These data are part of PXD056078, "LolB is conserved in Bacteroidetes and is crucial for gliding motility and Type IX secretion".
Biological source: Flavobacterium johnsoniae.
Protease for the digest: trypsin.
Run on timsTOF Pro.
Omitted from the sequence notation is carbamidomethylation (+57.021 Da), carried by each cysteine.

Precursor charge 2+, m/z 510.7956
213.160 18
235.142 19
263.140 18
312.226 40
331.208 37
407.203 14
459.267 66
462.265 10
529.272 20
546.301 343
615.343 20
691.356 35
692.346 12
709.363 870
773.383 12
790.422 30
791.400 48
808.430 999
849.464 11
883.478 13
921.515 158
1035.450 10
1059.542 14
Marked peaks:
331.21  y3 +GVR
459.27  y4 +Q
546.30  y5 +S
709.36  y6 +Y
808.43  y7 +V
921.52  y8 +L
213.16  b2 +VL
312.23  b3 +V
529.27  y5-NH3
691.36  y6-H2O
790.42  y7-H2O
791.40  y7-NH3
235.14  VY-CO internal
263.14  VY internal
Sequences that fit:
1. VLVYSQGVR 99%
Molecular formula: C46H77N13O13
Calculated monoisotopic mass: 1019.5764 Da
Backbone bonds with an ion: 6 of 8
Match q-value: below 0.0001
Measured neutral mass: 1019.577 Da